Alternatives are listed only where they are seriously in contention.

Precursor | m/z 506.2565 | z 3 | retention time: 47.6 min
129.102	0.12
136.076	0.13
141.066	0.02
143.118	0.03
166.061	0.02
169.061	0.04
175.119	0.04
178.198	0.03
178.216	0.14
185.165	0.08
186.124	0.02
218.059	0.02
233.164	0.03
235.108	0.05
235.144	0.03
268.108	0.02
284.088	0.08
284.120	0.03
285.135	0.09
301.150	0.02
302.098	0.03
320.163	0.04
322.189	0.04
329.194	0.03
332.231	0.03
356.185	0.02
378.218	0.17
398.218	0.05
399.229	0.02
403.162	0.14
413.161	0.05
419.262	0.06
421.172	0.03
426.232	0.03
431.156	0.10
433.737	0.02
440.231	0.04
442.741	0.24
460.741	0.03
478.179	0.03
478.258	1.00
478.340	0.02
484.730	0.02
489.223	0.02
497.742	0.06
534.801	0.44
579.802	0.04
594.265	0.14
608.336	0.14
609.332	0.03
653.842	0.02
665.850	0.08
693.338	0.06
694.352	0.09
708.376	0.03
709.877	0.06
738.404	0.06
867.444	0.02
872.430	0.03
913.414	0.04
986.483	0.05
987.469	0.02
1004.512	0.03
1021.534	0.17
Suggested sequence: EGDFLAEGGGVRGPR, confident
Modified residues: none; Theoretical neutral mass: 1515.7430 Da; Share of listed intensity explained: 52%; Backbone bonds with an ion: 9 of 14; Protein: Fibrinogen alpha chain (FGA, F6UZ60); Species: Macaca mulatta
Fragment annotation:
* 169.061 = b2-H2O
* 175.119 = y1
* 284.088 = b3-H2O
* 302.098 = b3
* 329.194 = y3
* 378.218 = y8++
* 431.156 = b4-H2O
* 433.737 = y9-H2O++
* 442.741 = y9++
* 478.258 = y10++
* 534.801 = y11++
* 608.336 = y12++
* 665.850 = y13++
* 694.352 = y14++
* 738.404 = y8-NH3
* 867.444 = y9-NH3

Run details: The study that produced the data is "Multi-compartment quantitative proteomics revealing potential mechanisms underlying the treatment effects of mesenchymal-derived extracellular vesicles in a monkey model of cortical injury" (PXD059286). Taxonomy: Macaca mulatta. The sample: material: depleted plasma; health: cortical injury of primary motor cortex; time: 14 days after injury (before second infusion). The protein sample was treated with trypsin for digestion. MS/MS on Orbitrap Fusion Lumos, fragmentation by HCD.